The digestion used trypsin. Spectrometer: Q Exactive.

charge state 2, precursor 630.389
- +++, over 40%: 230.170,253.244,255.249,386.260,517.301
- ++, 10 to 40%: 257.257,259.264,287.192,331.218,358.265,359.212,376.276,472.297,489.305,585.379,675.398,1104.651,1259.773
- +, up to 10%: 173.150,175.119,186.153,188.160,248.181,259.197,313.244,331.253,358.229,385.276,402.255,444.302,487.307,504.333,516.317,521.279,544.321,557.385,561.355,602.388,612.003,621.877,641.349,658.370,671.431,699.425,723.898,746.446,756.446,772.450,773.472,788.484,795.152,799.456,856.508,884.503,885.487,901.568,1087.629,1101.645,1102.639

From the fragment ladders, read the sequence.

The precursor is at m/z 630.389, its charge is 2+, and its neutral mass is 1258.763 Da.

Beginning at water plus a proton (19.018), read the y ions from the C-terminus:
y1 376.276: +357.258 = K(+229.16)
y2 504.333: +128.057 = Q
y3 561.355: +57.022 = G
y4 675.398: +114.043 = N
y5 788.484: +113.086 = L/I
y6 901.568: +113.084 = L/I
What is left from the last y ion to MH+: 358.20 = E with the terminal +229.16

b fragments, read from the N-terminus, starting with one proton (1.007):
b1 359.212: +358.205 = E with the terminal +229.16
b2 472.297: +113.085 = L/I
b3 585.379: +113.082 = L/I
b4 699.425: +114.046 = N
b5 756.446: +57.021 = G
b6 884.503: +128.057 = Q
Gap between the last b ion and the whole peptide (MH+, less water): 357.26 = K(+229.16)

The sequence assigned to this spectrum is [TMT6plex]-ELLNGQK[TMT6plex], and its computed mass is 1258.765 Da. Caveat: nothing in these steps tells L from I.

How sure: very strong
What each peak is: 230.170: tag ion, 331.218: a1, 358.265: y1-18, 359.212: b1, 376.276: y1, 444.302: a2, 472.297: b2, 487.307: y2-17, 504.333: y2, 557.385: a3, 561.355: y3, 585.379: b3, 621.877: p-17^2+, 658.370: y4-17, 671.431: a4, 675.398: y4, 699.425: b4, 756.446: b5, 788.484: y5, 856.508: a6, 884.503: b6, 901.568: y6, 1259.773: p